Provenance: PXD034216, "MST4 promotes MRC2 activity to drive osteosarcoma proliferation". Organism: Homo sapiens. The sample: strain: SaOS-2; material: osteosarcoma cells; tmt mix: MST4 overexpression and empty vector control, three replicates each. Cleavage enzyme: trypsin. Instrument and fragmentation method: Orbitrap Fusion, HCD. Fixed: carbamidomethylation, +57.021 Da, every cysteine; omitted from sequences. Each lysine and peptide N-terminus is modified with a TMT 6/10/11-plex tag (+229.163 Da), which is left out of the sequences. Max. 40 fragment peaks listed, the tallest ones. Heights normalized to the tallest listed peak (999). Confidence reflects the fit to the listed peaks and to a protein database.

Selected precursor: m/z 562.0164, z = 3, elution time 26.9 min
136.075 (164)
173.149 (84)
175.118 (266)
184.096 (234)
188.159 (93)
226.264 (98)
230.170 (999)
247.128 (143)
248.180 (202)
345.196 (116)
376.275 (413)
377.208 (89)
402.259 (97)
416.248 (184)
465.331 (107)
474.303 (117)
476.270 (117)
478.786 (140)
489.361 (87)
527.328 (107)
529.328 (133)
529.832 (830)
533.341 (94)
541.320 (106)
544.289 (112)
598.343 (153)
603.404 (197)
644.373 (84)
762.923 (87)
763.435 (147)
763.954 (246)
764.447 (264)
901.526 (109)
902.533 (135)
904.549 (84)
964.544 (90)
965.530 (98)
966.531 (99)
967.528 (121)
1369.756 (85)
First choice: DKELHNIK
Confidence: 99%
Modifications: only the fixed ones; Chemical formula: C67[13C]12H133N16[15N]3O20; Monoisotopic mass: 1683.0288 Da; Precursor error: -0.8 ppm; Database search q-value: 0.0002; From protein: Serine/Arginine-related protein 53 (RSRC1, Q96IZ7); Position in protein: 156-163; Protein's organism: Homo sapiens; Order taken from the database: K2-E3, L4-H5
What each peak is: 376.275 (y1), 489.361 (y2), 603.404 (y3), 345.196 (b1), 416.248 (b3²⁺), 541.320 (b5²⁺), 598.343 (b6²⁺), 230.170 (cleaved tag)